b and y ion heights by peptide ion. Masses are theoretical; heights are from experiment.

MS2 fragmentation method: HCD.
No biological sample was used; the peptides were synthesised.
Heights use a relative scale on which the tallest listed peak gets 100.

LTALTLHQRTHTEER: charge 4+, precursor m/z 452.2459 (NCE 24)
[215.139]=11 = b2
[304.162]=3 = y2
[398.531]=3 = y9+++
[436.225]=1 = y10+++
[469.908]=11 = y11+++
[507.602]=17 = y12+++
[528.763]=6 = y8++
[531.281]=100 = y13+++
[564.964]=87 = y14+++
[597.292]=10 = y9++
[653.834]=4 = y10++
[704.358]=11 = y11++
[760.900]=6 = y12++

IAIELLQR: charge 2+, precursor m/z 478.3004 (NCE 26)
[175.119]=7 = y1
[185.128]=73 = b2
[298.213]=11 = b3
[303.178]=11 = y2
[386.240]=42 = y6++
[416.262]=25 = y3
[421.758]=3 = y7++
[427.255]=13 = b4
[529.346]=51 = y4
[540.339]=5 = b5
[653.423]=2 = b6
[658.388]=82 = y5
[771.472]=100 = y6
[842.509]=50 = y7

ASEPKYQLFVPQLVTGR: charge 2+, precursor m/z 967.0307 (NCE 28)
[159.076]=2 = b2
[175.119]=3 = y1
[232.140]=3 = y2
[288.119]=1 = b3
[333.188]=11 = y3
[385.172]=1 = b4
[432.257]=6 = y4
[513.267]=4 = b5
[545.341]=4 = y5
[673.399]=2 = y6
[676.330]=17 = b6
[770.452]=100 = y7
[774.948]=5 = y13++
[804.389]=11 = b7
[823.475]=72 = y14++
[869.520]=28 = y8
[887.996]=3 = y15++
[917.473]=10 = b8
[931.512]=2 = y16++
[1016.589]=49 = y9
[1064.541]=5 = b9
[1129.673]=36 = y10
[1163.609]=16 = b10
[1257.731]=37 = y11
[1420.795]=37 = y12
[1548.890]=4 = y13
[1600.873]=1 = b14
[1645.942]=3 = y14

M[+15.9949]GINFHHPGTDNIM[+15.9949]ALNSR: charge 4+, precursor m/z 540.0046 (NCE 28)
[175.119]=4 = y1
[205.064]=2 = b2
[262.151]=5 = y2
[318.148]=5 = b3
[354.179]=8 = y6++
[376.194]=20 = y3
[410.721]=4 = y7++
[427.192]=2 = b7++
[446.528]=4 = b12+++
[489.278]=22 = y4
[533.234]=2 = b14+++
[560.315]=64 = y5
[612.267]=9 = b11++
[669.288]=100 = b12++
[670.659]=2 = y18+++
[707.350]=25 = y6
[725.830]=39 = b13++
[799.348]=10 = b14++
[834.867]=3 = b15++
[853.377]=6 = b7

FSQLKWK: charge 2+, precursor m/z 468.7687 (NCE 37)
[147.113]=29 = y1
[235.108]=19 = b2
[333.192]=100 = y2
[351.719]=2 = y5++
[363.166]=9 = b3
[395.235]=19 = y6++
[461.287]=43 = y3
[476.250]=3 = b4
[574.371]=41 = y4
[702.430]=14 = y5
[789.462]=51 = y6

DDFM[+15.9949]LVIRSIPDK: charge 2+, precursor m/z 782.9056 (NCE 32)
[147.113]=20 = y1
[231.061]=5 = b2
[262.140]=13 = y2
[359.193]=100 = y3
[378.130]=18 = b3
[472.277]=3 = y4
[503.755]=4 = b8++
[525.165]=17 = b4
[547.271]=2 = b9++
[559.309]=2 = y5
[594.344]=6 = y10++
[638.249]=9 = b5
[667.879]=12 = y11++
[715.410]=13 = y6
[725.392]=3 = y12++
[737.317]=5 = b6
[828.494]=22 = y7
[927.562]=23 = y8
[1006.503]=2 = b8
[1040.646]=20 = y9
[1093.535]=11 = b9
[1187.682]=4 = y10
[1206.619]=41 = b10
[1418.698]=4 = b12

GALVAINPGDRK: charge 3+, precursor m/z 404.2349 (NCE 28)
[129.066]=13 = b2
[147.113]=4 = y1
[242.150]=29 = b3
[286.661]=18 = y5++
[303.214]=9 = y2
[341.218]=3 = b4
[343.683]=38 = y6++
[400.225]=22 = y7++
[412.255]=2 = b5
[418.241]=2 = y3
[435.743]=77 = y8++
[475.262]=8 = y4
[485.277]=59 = y9++
[541.819]=14 = y10++
[572.315]=100 = y5
[686.358]=62 = y6
[799.442]=17 = y7
[870.479]=21 = y8

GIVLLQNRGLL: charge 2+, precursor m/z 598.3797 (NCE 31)
[132.102]=9 = y1
[171.113]=43 = b2
[245.186]=5 = y2
[270.181]=96 = b3
[350.709]=1 = y6++
[383.265]=35 = b4
[407.251]=8 = y7++
[447.780]=4 = b8++
[458.309]=5 = y4
[463.793]=5 = y8++
[476.290]=3 = b9++
[496.349]=7 = b5
[513.327]=4 = y9++
[572.352]=32 = y5
[700.410]=85 = y6
[813.494]=100 = y7
[894.552]=7 = b8
[926.578]=70 = y8
[951.573]=15 = b9
[1025.647]=22 = y9
[1064.657]=5 = b10

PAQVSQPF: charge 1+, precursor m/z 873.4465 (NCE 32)
[166.086]=5 = y1
[169.097]=5 = b2
[263.139]=16 = y2
[297.156]=100 = b3
[396.224]=32 = b4
[483.256]=13 = b5
[611.315]=18 = b6

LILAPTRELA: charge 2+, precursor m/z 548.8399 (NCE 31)
[227.175]=57 = b2
[340.259]=20 = b3
[343.695]=28 = y6++
[379.214]=2 = y7++
[411.297]=3 = b4
[589.330]=3 = y5
[686.383]=94 = y6
[757.420]=50 = y7
[870.504]=100 = y8
[894.541]=2 = b8
[983.588]=3 = y9

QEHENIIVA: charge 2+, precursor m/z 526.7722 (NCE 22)
[189.123]=47 = y2
[302.207]=3 = y3
[376.172]=13 = b6++
[432.714]=47 = b7++
[482.248]=24 = b8++
[638.253]=3 = b5
[751.337]=61 = b6
[864.421]=100 = b7
[963.489]=3 = b8

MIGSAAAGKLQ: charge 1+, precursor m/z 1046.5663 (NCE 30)
[147.076]=5 = y1
[245.132]=6 = b2
[260.160]=14 = y2
[302.153]=5 = b3
[388.255]=27 = y3
[389.185]=5 = b4
[445.277]=54 = y4
[460.222]=12 = b5
[516.314]=42 = y5
[531.260]=21 = b6
[587.351]=30 = y6
[602.297]=23 = b7
[658.388]=10 = y7
[659.318]=12 = b8
[745.420]=8 = y8
[787.413]=41 = b9
[802.442]=22 = y9
[900.497]=100 = b10
[915.526]=6 = y10

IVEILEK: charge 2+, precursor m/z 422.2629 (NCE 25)
[147.113]=4 = y1
[213.160]=28 = b2
[276.155]=9 = y2
[342.202]=6 = b3
[365.721]=2 = y6++
[389.239]=11 = y3
[455.286]=2 = b4
[502.324]=11 = y4
[631.366]=100 = y5
[730.435]=53 = y6

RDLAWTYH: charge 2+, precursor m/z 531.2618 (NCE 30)
[156.077]=100 = y1
[272.135]=4 = b2
[319.140]=20 = y2
[321.672]=1 = b5++
[372.195]=1 = b6++
[385.219]=1 = b3
[420.188]=7 = y3
[456.257]=5 = b4
[606.267]=3 = y4
[642.336]=12 = b5
[743.383]=25 = b6
[905.415]=1 = y7
[906.447]=50 = b7